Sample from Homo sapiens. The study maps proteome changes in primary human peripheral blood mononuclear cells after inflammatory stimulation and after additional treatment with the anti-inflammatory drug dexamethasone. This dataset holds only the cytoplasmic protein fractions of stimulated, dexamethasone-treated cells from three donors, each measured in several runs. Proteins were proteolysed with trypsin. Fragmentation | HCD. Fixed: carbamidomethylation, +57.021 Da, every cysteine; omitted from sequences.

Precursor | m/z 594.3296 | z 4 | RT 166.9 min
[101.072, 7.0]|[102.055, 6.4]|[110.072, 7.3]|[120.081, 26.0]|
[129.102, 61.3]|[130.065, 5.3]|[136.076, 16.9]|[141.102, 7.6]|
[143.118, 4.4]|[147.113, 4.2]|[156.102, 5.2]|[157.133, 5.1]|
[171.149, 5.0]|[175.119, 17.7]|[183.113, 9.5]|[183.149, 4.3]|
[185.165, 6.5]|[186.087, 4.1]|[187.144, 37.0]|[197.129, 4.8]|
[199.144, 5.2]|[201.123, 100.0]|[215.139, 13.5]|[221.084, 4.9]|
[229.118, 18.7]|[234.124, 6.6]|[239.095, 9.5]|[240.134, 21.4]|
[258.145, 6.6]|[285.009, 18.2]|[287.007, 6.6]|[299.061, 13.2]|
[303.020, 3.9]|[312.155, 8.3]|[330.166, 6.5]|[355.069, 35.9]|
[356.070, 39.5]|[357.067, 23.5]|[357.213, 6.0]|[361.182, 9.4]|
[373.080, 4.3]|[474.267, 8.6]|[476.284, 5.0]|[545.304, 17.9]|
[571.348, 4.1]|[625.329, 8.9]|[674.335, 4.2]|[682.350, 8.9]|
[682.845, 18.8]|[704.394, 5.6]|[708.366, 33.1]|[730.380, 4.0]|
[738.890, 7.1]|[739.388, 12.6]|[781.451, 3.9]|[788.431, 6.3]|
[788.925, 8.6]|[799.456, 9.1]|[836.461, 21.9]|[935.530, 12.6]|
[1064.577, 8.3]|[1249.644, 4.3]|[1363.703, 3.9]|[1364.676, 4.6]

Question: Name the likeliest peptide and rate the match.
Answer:
1) DLTIEKVVINGQEVKYALGER: firm, 99%

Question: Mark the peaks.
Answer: 201.123 [a2]; 187.144 [internal-LT-CO]; 708.366 [y6]; 836.461 [y7]; 240.134 [internal-EK-H2O]; 229.118 [b2]; 545.304 [y5]; 175.119 [y1]; 136.076 [immonium Y]; 215.139 [internal-LT]; 739.388 [y13^2+ isotope]; 935.530 [y8]; 361.182 [y3]; 799.456 [b7]; 682.350 [y12^2+]; 625.329 [y11^2+]; 474.267 [y4]; 1064.577 [y9]; 312.155 [b3-H2O]; 738.890 [y13^2+]; 101.072 [immonium Q]; 258.145 [internal-EK]; 330.166 [b3]; 102.055 [immonium E]; 788.431 [y14^2+]; 357.213 [internal-EKV]; 199.144 [internal-VV]; 171.149 [internal-VV-CO]; 476.284 [internal-KYAL]; 197.129 [internal-LT-H2O]; 1249.644 [y11]; 186.087 [internal-GQ]; 730.380 [y13-NH3^2+]; 781.451 [b7-H2O]; 1363.703 [y12]